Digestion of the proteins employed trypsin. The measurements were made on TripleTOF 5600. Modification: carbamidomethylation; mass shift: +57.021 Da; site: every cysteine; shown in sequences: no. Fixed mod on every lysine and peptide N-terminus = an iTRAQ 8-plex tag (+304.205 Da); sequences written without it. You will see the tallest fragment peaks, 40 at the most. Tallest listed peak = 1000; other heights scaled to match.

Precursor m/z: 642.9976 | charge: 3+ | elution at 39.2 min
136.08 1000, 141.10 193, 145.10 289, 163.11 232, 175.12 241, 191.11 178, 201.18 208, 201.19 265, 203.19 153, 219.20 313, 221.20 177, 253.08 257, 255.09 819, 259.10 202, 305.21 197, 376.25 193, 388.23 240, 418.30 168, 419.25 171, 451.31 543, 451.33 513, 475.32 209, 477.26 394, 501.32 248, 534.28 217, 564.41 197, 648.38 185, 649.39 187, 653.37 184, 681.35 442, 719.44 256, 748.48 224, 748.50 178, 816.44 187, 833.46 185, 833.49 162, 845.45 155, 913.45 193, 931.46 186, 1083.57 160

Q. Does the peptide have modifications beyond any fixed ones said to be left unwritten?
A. Yes, namely deamidation on N2.

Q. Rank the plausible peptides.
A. GN[Deamidated]GFYSYNAFIAAAR [98%]

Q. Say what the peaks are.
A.
| m/z | ion |
|---|---|
| 136.08 | imm. Y |
| 175.12 | y1+ |
| 305.21 | tag ion |
| 388.23 | y4+ |
| 477.26 | b2+ |
| 501.32 | y5+ |
| 534.28 | b3+ |
| 648.38 | y6+ |
| 681.35 | b4+ |
| 816.44 | y8-NH3+ |
| 833.46 | y8+ |
| 913.45 | b6-H2O+ |
| 931.46 | b6+ |
| 1083.57 | y10+ |